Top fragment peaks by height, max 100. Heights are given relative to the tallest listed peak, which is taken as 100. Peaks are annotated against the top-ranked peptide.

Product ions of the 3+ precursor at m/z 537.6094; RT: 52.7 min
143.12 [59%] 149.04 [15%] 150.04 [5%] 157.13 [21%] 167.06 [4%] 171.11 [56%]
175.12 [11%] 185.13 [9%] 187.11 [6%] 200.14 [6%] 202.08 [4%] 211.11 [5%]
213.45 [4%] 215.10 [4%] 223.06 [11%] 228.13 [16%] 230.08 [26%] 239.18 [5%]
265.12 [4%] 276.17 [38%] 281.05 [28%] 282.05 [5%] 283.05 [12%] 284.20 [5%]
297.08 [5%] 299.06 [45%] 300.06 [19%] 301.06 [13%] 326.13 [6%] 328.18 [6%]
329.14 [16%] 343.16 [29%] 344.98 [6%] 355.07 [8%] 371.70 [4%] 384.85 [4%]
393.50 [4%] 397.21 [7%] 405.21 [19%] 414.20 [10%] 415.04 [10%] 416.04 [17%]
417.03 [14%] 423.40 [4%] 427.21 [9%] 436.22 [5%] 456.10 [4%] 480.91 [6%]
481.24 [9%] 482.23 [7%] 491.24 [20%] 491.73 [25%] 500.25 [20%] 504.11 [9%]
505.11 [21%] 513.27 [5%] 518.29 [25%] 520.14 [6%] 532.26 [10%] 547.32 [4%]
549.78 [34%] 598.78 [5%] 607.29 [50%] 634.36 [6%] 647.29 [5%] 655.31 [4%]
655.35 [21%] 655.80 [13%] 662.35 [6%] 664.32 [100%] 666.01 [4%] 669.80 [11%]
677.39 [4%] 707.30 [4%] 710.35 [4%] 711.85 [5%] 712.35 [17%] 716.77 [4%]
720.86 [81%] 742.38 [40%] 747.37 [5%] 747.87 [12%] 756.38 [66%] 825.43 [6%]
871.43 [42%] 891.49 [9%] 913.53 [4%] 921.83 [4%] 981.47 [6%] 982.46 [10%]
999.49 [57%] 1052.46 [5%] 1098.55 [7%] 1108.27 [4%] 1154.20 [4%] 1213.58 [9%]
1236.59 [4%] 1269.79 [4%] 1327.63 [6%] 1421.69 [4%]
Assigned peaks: a2 143.12; int(AL-CO) 157.13; b2 171.11; y1 175.12; int(AL) 185.13; int(DV-CO) 187.11; int(LN-CO) 200.14; int(ND-CO) 202.08; int(DV) 215.10; int(LN) 228.13; int(ND) 230.08; y2 276.17; b3 284.20; y5(2+) 328.18; int(NDV) 329.14; int(LND) 343.16; y6(2+) 371.70; y3 405.21; int(ALND) 414.20; y7-H2O(2+) 427.21; y7(2+) 436.22; y12(3+) 480.91; int(HLET) 481.24; y8-H2O(2+) 491.24; y8-NH3(2+) 491.73; y8(2+) 500.25; b5 513.27; y4 518.29; y9(2+) 549.78; y10-NH3(2+) 598.78; y10(2+) 607.29; y11-H2O(2+) 655.31; y5 655.35; y11-NH3(2+) 655.80; y11(2+) 664.32; b13-NH3(2+) 710.35; y12-H2O(2+) 711.85; y12-NH3(2+) 712.35; y12(2+) 720.86; y6 742.38; y13-H2O(2+) 747.37; y13-NH3(2+) 747.87; y13(2+) 756.38; y7 871.43; y8-H2O 981.47; y8-NH3 982.46; y8 999.49; y9 1098.55; y10 1213.58; y11 1327.63
Suggested sequence: VALNDVQESHLETR [secure, 99%]
Modifications: none
Formula: C67H111N21O25
Intensity explained: 72%
Bonds covered: 13 of 13
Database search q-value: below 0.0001
Organism: Chlamydomonas reinhardtii
Neutral mass: 1609.806 Da
Residues the ladder does not order: none

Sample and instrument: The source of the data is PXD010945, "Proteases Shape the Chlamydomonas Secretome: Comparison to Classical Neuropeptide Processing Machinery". organism=Chlamydomonas reinhardtii. Sample conditions: material: soluble secretome of mating gametes; extract: SDS-PAGE gel slice, tryptic digest. Proteolysis: trypsin. Data were collected on Orbitrap Fusion.